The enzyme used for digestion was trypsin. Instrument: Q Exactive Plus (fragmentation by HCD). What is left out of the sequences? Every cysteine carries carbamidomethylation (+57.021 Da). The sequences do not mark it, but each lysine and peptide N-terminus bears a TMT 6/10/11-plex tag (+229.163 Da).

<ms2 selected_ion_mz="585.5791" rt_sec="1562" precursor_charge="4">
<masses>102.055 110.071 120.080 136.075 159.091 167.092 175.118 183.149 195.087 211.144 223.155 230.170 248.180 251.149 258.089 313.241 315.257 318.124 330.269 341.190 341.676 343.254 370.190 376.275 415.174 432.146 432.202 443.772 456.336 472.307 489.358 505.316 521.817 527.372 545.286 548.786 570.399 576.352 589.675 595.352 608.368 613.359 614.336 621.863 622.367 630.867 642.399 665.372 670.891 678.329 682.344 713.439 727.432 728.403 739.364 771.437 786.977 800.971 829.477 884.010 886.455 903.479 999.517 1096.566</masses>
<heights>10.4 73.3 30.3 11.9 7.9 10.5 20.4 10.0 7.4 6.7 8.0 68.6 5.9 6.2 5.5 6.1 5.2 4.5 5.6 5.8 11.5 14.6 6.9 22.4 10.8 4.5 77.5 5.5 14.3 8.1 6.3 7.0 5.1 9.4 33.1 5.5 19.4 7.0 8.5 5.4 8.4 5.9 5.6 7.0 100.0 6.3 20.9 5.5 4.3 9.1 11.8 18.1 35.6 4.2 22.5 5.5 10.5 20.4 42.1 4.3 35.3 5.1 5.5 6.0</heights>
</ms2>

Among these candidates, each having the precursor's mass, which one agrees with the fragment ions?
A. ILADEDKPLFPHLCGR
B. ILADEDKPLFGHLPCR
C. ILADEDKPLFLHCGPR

Answer: B, ILADEDKPLFGHLPCR.

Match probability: 0.99
Peaks accounted for: 102.055 = immonium E; 110.071 = immonium H; 120.080 = immonium F; 167.092 = internal-GH-CO; 175.118 = y1; 183.149 = internal-PL-CO; 195.087 = internal-GH; 211.144 = internal-PL; 223.155 = internal-HL-CO; 230.170 = whole tag; 251.149 = internal-HL; 258.089 = internal-PC; 315.257 = a1; 318.124 = y2-NH3; 341.676 = y5 2+; 343.254 = b1; 370.190 = y6 2+; 415.174 = y3-NH3; 432.202 = y3; 456.336 = b2; 527.372 = b3; 545.286 = y4; 548.786 = y9 2+; 613.359 = b7-H2O 2+; 622.367 = b7 2+; 642.399 = b4; 665.372 = internal-PLFGHL; 670.891 = b8 2+; 682.344 = y5; 727.432 = b9 2+; 739.364 = y6; 771.437 = b5; 800.971 = b10 2+; 829.477 = b11 2+; 886.455 = b6; 999.517 = y8; 1096.566 = y9